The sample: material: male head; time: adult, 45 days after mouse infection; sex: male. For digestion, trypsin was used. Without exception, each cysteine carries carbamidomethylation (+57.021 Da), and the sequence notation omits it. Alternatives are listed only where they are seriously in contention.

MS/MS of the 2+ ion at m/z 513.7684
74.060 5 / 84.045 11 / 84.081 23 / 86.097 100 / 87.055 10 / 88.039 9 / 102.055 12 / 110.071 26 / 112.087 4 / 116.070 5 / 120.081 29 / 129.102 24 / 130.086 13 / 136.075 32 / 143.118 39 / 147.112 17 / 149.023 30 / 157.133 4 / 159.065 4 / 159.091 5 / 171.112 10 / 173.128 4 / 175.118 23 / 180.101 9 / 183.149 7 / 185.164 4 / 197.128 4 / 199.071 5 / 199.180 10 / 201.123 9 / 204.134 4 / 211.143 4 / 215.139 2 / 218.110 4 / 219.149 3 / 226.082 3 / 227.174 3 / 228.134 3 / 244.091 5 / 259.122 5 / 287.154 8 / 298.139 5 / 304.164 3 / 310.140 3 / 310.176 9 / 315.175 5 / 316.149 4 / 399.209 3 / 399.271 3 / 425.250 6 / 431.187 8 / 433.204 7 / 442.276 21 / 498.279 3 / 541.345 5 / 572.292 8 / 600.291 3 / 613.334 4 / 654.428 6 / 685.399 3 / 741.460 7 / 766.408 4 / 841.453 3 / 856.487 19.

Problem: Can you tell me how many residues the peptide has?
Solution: 9 residues long.

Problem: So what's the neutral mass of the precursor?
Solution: By the relation M = (m/z − 1.00728) × 2, M is 1025.522 Da.

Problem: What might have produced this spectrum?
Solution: NEGLVGFYK - firm, 98%

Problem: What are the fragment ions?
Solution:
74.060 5 [none] / 84.045 11 [imm E-H2O] / 84.081 23 [imm K-NH3] / 86.097 100 [imm L/I] / 87.055 10 [a1+] / 88.039 9 [none] / 102.055 12 [imm E] / 110.071 26 [none] / 112.087 4 [none] / 116.070 5 [none] / 120.081 29 [imm F] / 129.102 24 [y1-H2O+] / 130.086 13 [y1-NH3+] / 136.075 32 [imm Y] / 143.118 39 [none] / 147.112 17 [y1+] / 149.023 30 [none] / 157.133 4 [none] / 159.065 4 [none] / 159.091 5 [none] / 171.112 10 [none] / 173.128 4 [none] / 175.118 23 [none] / 180.101 9 [none] / 183.149 7 [none] / 185.164 4 [none] / 197.128 4 [none] / 199.071 5 [none] / 199.180 10 [none] / 201.123 9 [none] / 204.134 4 [none] / 211.143 4 [none] / 215.139 2 [none] / 218.110 4 [none] / 219.149 3 [none] / 226.082 3 [b2-H2O+] / 227.174 3 [none] / 228.134 3 [none] / 244.091 5 [b2+] / 259.122 5 [none] / 287.154 8 [none] / 298.139 5 [none] / 304.164 3 [internal VGF] / 310.140 3 [none] / 310.176 9 [y2+] / 315.175 5 [none] / 316.149 4 [none] / 399.209 3 [none] / 399.271 3 [none] / 425.250 6 [none] / 431.187 8 [none] / 433.204 7 [none] / 442.276 21 [none] / 498.279 3 [none] / 541.345 5 [none] / 572.292 8 [none] / 600.291 3 [none] / 613.334 4 [y5+] / 654.428 6 [none] / 685.399 3 [none] / 741.460 7 [none] / 766.408 4 [y7-NH3+] / 841.453 3 [none] / 856.487 19 [none].
Likely interfering peptide: AVDSLVPIGR/2 at m/z 513.80, with 171.112 = b2+, 175.118 = y1+, 442.276 = y4+, 541.345 = y5+, 654.428 = y6+, 741.460 = y7+, 856.487 = y8+